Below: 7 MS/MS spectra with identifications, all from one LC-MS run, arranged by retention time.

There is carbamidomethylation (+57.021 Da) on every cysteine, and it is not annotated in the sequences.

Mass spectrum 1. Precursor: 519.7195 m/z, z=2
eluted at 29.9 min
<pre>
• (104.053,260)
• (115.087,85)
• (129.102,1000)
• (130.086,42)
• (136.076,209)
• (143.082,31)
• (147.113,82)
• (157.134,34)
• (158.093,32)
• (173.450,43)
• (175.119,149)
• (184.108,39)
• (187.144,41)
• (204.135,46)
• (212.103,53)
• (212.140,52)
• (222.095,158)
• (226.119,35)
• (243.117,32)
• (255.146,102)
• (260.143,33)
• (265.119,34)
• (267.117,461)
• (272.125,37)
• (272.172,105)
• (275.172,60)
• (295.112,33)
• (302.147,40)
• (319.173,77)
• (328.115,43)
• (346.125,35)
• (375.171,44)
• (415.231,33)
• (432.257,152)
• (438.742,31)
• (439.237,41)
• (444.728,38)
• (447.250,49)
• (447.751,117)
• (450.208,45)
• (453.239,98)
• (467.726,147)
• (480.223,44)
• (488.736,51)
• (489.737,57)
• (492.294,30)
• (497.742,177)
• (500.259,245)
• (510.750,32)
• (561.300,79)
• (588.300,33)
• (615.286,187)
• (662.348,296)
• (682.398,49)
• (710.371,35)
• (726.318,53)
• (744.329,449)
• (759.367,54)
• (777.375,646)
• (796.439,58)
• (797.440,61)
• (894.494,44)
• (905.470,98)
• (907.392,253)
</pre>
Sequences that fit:
#1 MYEDNNPR, 99%
Calculated mass: 1037.4236 Da
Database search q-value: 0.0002
Taxon: Fusobacterium nucleatum
Ion assignments:
imm M	104.053
imm Y	136.076
y1-NH3	158.093
y1	175.119
y2-NH3	255.146
a2	267.117
y2	272.172
b2	295.112
y4	500.259
y5	615.286
y6-H2O	726.318
y6	744.329
y7	907.392

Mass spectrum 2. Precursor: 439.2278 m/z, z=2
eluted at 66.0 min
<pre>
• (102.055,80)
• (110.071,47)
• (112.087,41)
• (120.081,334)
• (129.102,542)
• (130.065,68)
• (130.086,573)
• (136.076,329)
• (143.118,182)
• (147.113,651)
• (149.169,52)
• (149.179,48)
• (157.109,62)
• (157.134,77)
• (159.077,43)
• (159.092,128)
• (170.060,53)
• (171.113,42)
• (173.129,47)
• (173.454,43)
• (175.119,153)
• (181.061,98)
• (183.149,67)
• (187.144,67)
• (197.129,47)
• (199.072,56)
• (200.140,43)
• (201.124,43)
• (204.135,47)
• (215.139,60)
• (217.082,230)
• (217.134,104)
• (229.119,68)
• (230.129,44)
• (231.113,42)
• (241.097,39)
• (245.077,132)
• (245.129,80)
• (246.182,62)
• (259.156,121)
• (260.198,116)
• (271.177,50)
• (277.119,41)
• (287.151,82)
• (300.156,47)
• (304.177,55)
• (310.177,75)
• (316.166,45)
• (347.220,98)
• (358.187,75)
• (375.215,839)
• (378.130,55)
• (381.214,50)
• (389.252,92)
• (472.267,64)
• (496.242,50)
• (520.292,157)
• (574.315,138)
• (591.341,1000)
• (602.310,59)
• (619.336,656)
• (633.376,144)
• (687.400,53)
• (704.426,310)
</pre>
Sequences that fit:
#1 DELMTLR, 90%
Calculated mass: 876.4375 Da
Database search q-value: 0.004
Taxon: Fusobacterium nucleatum
Ion assignments:
imm E	102.055
imm R-NH3	112.087
y1-H2O	157.109
y1	175.119
a2	217.082
b2	245.077
y2-NH3	271.177
y3	389.252
y4	520.292
y5	633.376

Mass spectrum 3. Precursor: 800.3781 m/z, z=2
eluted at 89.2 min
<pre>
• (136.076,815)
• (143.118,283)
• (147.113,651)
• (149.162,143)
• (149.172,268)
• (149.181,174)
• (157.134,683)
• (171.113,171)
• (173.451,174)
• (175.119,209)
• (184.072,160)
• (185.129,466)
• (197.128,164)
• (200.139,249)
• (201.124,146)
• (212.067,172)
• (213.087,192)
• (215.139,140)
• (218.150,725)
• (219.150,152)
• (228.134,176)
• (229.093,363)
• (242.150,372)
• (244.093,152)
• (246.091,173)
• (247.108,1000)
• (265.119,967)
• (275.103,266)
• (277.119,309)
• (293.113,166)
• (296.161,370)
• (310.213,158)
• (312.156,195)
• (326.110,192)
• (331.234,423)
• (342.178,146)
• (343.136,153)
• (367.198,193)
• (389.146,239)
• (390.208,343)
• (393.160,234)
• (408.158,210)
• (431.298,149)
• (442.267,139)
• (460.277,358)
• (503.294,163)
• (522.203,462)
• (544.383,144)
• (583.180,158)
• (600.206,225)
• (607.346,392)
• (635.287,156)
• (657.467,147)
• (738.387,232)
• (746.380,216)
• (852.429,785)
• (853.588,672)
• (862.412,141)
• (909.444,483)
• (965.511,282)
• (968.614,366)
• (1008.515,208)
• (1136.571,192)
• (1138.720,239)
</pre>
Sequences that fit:
#1 EYNNNINMFEIAK, 99%
Calculated mass: 1598.7399 Da
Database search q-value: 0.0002
Taxon: Fusobacterium nucleatum
Ion assignments:
imm Y	136.076
y1	147.113
y2-H2O	200.139
y2-NH3	201.124
y2	218.150
a2	265.119
b2-H2O	275.103
b2	293.113
y3	331.234
internal NNI	342.178
internal NNN	343.136
b3-H2O	389.146
internal NMF	393.160
internal MFE	408.158
y4-H2O	442.267
y4	460.277
internal NMFE	522.203
y5	607.346
y6	738.387
y7	852.429
y8	965.511

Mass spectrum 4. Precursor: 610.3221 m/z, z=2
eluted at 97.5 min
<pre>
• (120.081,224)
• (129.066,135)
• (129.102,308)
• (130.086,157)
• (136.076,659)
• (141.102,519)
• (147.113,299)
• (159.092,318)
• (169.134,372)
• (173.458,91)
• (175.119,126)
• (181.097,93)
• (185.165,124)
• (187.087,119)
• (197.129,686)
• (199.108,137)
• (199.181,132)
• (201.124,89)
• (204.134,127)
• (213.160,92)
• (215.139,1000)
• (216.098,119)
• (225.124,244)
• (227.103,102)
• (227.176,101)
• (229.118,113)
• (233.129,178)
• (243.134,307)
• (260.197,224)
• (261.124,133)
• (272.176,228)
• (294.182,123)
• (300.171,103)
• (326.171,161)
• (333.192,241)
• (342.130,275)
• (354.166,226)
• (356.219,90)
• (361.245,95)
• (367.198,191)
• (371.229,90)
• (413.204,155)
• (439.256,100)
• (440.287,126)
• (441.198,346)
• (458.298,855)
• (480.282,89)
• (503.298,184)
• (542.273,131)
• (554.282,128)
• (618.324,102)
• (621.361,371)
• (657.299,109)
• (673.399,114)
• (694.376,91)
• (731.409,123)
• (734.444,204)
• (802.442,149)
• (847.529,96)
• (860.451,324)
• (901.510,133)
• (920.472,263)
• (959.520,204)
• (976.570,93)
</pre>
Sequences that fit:
#1 YPVEIDGLWK, 99%
Calculated mass: 1218.6285 Da
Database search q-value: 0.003
Taxon: Fusobacterium nucleatum
Ion assignments:
y1-H2O	129.102
y1-NH3	130.086
imm Y	136.076
y1	147.113
imm W	159.092
a2	233.129
b2	261.124
internal PVE	326.171
y2	333.192
internal PVEI	439.256
y4	503.298
internal PVEID	554.282
y5	618.324
y6	731.409
y7	860.451
y8	959.520
Likely co-fragmented peptide: EIELLYPTLK (2+, m/z 609.85): b2 243.134, y2 260.197, y3 361.245, y4 458.298, y5 621.361, y6 734.444, y7 847.529, y8 976.570

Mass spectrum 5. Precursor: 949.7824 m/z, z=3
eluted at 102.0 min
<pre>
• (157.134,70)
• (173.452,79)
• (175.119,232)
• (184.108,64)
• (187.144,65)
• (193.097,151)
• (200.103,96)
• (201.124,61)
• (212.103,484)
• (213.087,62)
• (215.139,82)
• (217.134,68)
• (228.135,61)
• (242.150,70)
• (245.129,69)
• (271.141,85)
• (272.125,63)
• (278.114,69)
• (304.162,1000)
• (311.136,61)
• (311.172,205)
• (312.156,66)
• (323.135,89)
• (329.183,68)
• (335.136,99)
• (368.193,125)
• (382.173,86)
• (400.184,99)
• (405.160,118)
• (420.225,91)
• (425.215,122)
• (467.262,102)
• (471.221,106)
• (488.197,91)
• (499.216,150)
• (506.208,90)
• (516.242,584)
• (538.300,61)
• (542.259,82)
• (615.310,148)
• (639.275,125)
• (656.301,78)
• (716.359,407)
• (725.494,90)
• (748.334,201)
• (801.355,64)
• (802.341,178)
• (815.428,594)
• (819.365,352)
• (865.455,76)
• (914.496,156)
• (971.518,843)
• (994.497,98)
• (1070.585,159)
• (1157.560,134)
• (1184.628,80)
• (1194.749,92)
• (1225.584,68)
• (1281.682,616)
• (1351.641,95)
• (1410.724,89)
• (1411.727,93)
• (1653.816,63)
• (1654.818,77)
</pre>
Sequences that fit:
#1 GYGGITSLQVFEDEGHYENNVISYR, 90%
Calculated mass: 2846.3148 Da
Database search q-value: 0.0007
Taxon: Fusobacterium nucleatum
Ion assignments:
y1	175.119
a2	193.097
b3	278.114
b4	335.136
y3	425.215
y4	538.300
y7	865.455
y8	994.497
y9	1157.560
y11	1351.641
Likely co-fragmented peptide: AGAAEAANYPFCTIEPNVGVVTVPDER (3+, m/z 949.79): b3 200.103, b4 271.141, y2 304.162, b5 400.184, b6 471.221, y4 516.242, b7 542.259, y5 615.310, b8 656.301, y6 716.359, y7 815.428, b9 819.365, y8 914.496, y9 971.518, y10 1070.585, y11 1184.628, y12 1281.682, y13 1410.724

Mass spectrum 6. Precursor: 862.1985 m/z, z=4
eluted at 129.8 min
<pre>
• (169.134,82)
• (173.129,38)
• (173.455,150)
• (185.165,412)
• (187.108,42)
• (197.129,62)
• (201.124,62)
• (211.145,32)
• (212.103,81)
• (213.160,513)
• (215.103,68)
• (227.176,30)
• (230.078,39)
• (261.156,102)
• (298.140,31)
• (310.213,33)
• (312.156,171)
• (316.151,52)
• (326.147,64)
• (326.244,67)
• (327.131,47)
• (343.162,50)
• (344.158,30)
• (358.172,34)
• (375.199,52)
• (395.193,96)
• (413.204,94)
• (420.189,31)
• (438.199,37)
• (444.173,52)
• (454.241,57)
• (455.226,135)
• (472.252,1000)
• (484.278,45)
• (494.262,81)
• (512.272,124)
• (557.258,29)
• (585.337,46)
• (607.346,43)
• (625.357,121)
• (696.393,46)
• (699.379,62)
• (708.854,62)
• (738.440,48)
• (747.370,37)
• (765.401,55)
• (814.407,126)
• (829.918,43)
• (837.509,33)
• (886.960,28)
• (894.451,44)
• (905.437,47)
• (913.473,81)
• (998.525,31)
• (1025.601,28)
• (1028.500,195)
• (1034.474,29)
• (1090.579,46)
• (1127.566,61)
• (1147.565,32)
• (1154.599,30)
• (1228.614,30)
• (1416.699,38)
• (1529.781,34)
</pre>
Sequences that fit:
#1 IVLPVDTVIASEFKNDIEFSTVDVDNIPNNK, 90%
Calculated mass: 3444.7664 Da
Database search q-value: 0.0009
Taxon: Fusobacterium nucleatum
Ion assignments:
internal PV-CO	169.134
internal TV-CO	173.129
a2	185.165
internal VD-CO	187.108
internal PV	197.129
internal TV	201.124
internal LP	211.145
internal PN	212.103
b2	213.160
internal VD	215.103
internal ND	230.078
y2	261.156
internal VDT-H2O	298.140
internal VLP	310.213
internal PVD	312.156
internal VDT	316.151
internal PNN	326.147
b3	326.244
internal NDI	343.162
y3-NH3	358.172
y3	375.199
internal PVDT	413.204
internal DVDN	444.173
y4-H2O	454.241
y4-NH3	455.226
y4	472.252
internal PVDTV	512.272
y5	585.337
internal PVDTVI	625.357
y6	699.379
b7	738.440
y7	814.407
b8	837.509
y8	913.473
y9	1028.500
y10	1127.566
y11	1228.614

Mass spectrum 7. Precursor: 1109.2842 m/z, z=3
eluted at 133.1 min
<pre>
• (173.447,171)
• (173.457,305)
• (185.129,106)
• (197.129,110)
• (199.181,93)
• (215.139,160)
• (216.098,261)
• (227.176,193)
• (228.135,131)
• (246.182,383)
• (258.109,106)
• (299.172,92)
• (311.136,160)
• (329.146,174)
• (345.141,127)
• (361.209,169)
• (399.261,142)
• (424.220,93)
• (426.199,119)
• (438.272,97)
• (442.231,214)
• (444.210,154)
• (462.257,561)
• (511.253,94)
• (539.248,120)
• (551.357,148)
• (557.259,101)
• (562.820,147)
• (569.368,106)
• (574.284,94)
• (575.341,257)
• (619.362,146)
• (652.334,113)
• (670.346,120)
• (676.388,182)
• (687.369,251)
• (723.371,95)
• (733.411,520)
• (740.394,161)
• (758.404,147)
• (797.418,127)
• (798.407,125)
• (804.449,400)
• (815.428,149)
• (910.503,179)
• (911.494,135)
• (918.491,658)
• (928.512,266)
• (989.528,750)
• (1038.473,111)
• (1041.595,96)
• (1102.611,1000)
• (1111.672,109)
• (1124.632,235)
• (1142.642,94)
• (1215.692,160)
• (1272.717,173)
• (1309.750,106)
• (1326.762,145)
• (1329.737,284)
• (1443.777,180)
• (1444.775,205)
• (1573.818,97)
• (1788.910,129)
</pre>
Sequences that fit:
#1 SGTTLNLAGILTLALVSQENGGILANAGTITDVK, 99%
Calculated mass: 3324.8141 Da
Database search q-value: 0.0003
Taxon: Fusobacterium nucleatum
Ion assignments:
internal LA	185.129
internal TL-H2O	197.129
internal IL-CO	199.181
internal TL	215.139
internal SQ	216.098
internal IL	227.176
internal LN	228.135
y2	246.182
internal QE	258.109
internal NLA	299.172
b4-H2O	329.146
internal SQE	345.141
y3	361.209
internal LTLA	399.261
b5-H2O	442.231
internal VSQE	444.210
y4	462.257
b6-NH3	557.259
b6	574.284
y5	575.341
b7-NH3	670.346
y6	676.388
b7	687.369
y7	733.411
b8-H2O	740.394
b8	758.404
b9-H2O	797.418
b9-NH3	798.407
y8	804.449
b9	815.428
b10-H2O	910.503
y9	918.491
b10	928.512
y10	989.528
b11	1041.595
y11	1102.611
b12-H2O	1124.632
b12	1142.642
y12	1215.692
y13	1272.717
b14-NH3	1309.750
b14	1326.762
y14	1329.737
y15	1443.777
y15 isotope	1444.775

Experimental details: The sample was obtained from Fusobacterium nucleatum subsp. nucleatum ATCC 23726. Experimental condition: strain: ATCC 23726; material: cells; genome: NZ_CP028109.1. Cleaved with trypsin. The spectra come from Orbitrap Fusion, and fragmentation was by HCD.